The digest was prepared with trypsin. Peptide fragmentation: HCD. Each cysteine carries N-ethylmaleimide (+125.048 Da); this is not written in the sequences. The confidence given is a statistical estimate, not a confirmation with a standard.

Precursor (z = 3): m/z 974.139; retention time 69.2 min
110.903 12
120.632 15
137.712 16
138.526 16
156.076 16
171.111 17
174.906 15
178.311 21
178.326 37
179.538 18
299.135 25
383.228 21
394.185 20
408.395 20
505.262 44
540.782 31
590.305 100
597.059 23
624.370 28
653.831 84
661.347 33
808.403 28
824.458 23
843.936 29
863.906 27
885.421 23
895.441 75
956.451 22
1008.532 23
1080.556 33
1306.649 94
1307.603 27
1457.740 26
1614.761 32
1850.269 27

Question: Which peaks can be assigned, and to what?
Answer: 156.076 (y1+), 171.111 (a2+), 299.135 (internal PNS), 383.228 (b4+), 394.185 (y3+), 590.305 (y5+), 624.370 (b6+), 653.831 (y12++), 661.347 (y6+), 808.403 (y7+), 824.458 (b8+), 885.421 (y17++), 895.441 (y8+), 956.451 (y19++), 1008.532 (y9+), 1080.556 (b11+), 1306.649 (y12+), 1614.761 (b17+)

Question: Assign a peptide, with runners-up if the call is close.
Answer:
  TPIAQLEANAAASSSSDPNSLSFAPVTHH [confident]

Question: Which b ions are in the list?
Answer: b4, b6, b8, b11 and b17.

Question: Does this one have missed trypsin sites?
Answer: None were missed.

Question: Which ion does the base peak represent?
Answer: m/z 590.305 corresponds to y5+, i.e. the last 5 residues (PVTHH), charge 1+.

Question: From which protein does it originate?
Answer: Pre-rRNA-processing protein PNO1 (FGENESH: predicted gene_6.240, A0A0K3CFV9, Rhodotorula toruloides), residues 128 to 156; number of other genes with the same peptide: 1.